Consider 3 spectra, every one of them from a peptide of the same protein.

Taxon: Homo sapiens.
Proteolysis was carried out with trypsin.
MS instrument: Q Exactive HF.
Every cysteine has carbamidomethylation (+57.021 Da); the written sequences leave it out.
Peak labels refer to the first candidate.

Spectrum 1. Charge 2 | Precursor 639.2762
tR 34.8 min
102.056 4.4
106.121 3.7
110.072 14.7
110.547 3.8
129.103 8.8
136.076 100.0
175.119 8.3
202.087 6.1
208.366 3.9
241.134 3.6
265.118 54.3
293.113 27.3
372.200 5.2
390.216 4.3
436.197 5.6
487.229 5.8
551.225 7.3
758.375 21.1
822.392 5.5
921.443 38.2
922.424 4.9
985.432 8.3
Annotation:
| m/z | ion |
|---|---|
| 175.119 | y(1) |
| 436.197 | y(3) |
| 551.225 | y(4) |
| 985.432 | y(8) |
| 293.113 | b(2) |
| 372.200 | y(3)-CH4SO |
| 487.229 | y(4)-CH4SO |
| 758.375 | y(7)-CH4SO |
| 921.443 | y(8)-CH4SO |
| 265.118 | a(2) |
| 102.056 | imm E |
| 136.076 | imm Y |
Leading candidate: YEYGTLDNM(ox)R
Confidence: confident

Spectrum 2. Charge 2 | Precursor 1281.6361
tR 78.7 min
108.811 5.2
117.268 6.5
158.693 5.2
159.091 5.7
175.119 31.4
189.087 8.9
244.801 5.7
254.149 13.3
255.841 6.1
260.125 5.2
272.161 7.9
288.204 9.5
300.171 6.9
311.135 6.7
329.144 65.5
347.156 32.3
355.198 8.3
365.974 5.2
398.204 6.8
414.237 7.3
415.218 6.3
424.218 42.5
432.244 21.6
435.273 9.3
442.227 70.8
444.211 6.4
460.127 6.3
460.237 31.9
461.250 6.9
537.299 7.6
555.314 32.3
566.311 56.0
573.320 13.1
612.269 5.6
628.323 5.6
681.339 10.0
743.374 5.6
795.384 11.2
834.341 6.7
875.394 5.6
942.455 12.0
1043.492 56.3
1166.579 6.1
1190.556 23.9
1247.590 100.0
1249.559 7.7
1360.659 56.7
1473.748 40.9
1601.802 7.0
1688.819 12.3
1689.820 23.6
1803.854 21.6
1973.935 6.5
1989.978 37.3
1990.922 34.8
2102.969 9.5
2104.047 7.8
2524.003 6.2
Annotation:
| m/z | ion |
|---|---|
| 175.119 | y(1) |
| 288.204 | y(2) |
| 435.273 | y(3) |
| 566.311 | y(4) |
| 681.339 | y(5) |
| 795.384 | y(6) |
| 942.455 | y(7) |
| 1043.492 | y(8) |
| 1190.556 | y(9) |
| 1247.590 | y(10) |
| 1360.659 | y(11) |
| 1473.748 | y(12) |
| 1601.802 | y(13) |
| 1688.819 | y(14) |
| 1803.854 | y(15) |
| 1989.978 | y(16) |
| 189.087 | b(2) |
| 347.156 | b(4) |
| 460.237 | b(5) |
| 573.320 | b(6) |
| 329.144 | b(4)-H2O |
| 442.227 | b(5)-H2O |
| 555.314 | b(6)-H2O |
| 432.244 | a(5) |
| 254.149 | int. GTI-H2O |
| 260.125 | int. TGT |
| 272.161 | int. GTI |
| 300.171 | int. IW |
| 444.211 | int. DSQL |
| 159.091 | imm W |
| 1689.820 | y(14) isotope |
Leading candidate: STGTIIWDSQLLGFTFNDMFIR
Confidence: confident

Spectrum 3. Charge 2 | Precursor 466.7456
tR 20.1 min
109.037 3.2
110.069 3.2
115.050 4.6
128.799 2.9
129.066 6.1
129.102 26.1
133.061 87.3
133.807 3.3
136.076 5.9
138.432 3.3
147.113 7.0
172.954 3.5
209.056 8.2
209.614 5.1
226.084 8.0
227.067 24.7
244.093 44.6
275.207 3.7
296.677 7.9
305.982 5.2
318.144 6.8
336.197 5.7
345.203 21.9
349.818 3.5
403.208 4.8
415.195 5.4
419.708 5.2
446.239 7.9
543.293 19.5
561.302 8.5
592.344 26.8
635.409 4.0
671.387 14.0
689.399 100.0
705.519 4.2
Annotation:
| m/z | ion |
|---|---|
| 147.113 | y(1) |
| 275.207 | y(2) |
| 592.344 | y(5) |
| 296.677 | y(5)++ |
| 689.399 | y(6) |
| 345.203 | y(6)++ |
| 244.093 | b(2) |
| 129.102 | y(1)-H2O |
| 226.084 | b(2)-H2O |
| 227.067 | b(2)-NH3 |
| 318.144 | int. PGY |
| 415.195 | int. PPGY |
| 446.239 | int. PGYK |
| 543.293 | int. PPGYK |
| 136.076 | imm Y |
Leading candidate: DQPPGYKK
Confidence: fairly confident

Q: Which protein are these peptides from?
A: Maltase-glucoamylase (MGAM, O43451).